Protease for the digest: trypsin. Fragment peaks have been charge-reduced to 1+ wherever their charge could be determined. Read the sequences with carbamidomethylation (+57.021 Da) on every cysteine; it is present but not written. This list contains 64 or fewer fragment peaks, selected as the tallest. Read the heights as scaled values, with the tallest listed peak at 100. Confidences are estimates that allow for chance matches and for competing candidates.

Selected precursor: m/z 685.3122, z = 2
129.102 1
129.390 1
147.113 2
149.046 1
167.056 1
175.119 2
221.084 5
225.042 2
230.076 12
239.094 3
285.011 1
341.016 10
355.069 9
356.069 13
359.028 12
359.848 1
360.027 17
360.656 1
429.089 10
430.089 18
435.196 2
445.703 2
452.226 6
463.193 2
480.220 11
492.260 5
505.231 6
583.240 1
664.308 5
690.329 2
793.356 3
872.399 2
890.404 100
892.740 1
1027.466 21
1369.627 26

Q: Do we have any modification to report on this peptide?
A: The answer is no.

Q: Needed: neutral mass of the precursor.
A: The neutral mass is 1368.610 Da, from (m/z − 1.00728) × 2.

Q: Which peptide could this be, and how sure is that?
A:
1. DNLHPEGDMVSR (99%)

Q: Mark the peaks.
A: y8 at 890.404 | y9 at 1027.466 | b2 at 230.076 | b4 at 480.220 | a4 at 452.226 | y9-18^2 at 505.231 | y4 at 492.260 | y6 at 664.308 | y7 at 793.356 | y8-18 at 872.399 | y8^2 at 445.703 | b4-17 at 463.193 | y1 at 175.119

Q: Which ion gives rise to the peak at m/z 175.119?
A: m/z 175.119 corresponds to y1, i.e. the last residue (R), charge 1+.

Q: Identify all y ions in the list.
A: y1, y4, y6, y7, y8 and y9.

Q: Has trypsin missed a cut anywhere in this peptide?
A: It has none.